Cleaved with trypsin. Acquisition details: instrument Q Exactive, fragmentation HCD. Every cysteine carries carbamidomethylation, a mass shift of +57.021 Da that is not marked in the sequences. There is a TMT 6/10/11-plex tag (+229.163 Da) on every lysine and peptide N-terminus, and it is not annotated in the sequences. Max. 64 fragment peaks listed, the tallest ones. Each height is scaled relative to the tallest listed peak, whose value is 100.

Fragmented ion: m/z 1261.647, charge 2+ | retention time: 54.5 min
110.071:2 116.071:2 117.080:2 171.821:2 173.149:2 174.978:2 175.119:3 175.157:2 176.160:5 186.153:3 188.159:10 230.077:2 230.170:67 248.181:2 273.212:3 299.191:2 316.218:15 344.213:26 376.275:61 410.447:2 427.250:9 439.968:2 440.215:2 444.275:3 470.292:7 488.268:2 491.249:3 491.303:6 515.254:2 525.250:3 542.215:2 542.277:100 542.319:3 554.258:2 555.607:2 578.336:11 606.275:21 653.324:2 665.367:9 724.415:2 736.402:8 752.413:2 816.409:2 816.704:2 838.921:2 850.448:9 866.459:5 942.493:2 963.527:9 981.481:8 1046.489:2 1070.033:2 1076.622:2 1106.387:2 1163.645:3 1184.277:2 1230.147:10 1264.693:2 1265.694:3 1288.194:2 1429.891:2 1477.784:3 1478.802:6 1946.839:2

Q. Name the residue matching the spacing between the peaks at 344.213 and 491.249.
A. The spacing of 147.036 matches methionine (M) with oxidation, whose residue mass is 147.035.

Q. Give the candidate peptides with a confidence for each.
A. NM(+15.99)DPLNDNVTSLLNASSDK
Estimated probability: 99%

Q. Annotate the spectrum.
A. 376.28 (y1), 491.30 (y2), 578.34 (y3), 665.37 (y4), 736.40 (y5), 850.45 (y6), 963.53 (y7), 1076.62 (y8), 1163.65 (y9), 1264.69 (y10), 344.21 (b1), 491.25 (b2), 606.28 (b3), 816.41 (b5), 427.25 (b2-64), 542.28 (b3-64), 752.41 (b5-64), 866.46 (b6-64), 981.48 (b7-64), 316.22 (a1), 440.22 (int(DPLN)), 554.26 (int(PLNDN)), 653.32 (int(PLNDNV)), 230.17 (cleaved tag), 1265.69 (y10 13C)

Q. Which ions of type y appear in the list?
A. y1, y2, y3, y4, y5, y6, y7, y8, y9 and y10.

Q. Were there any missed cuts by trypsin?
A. Zero missed sites.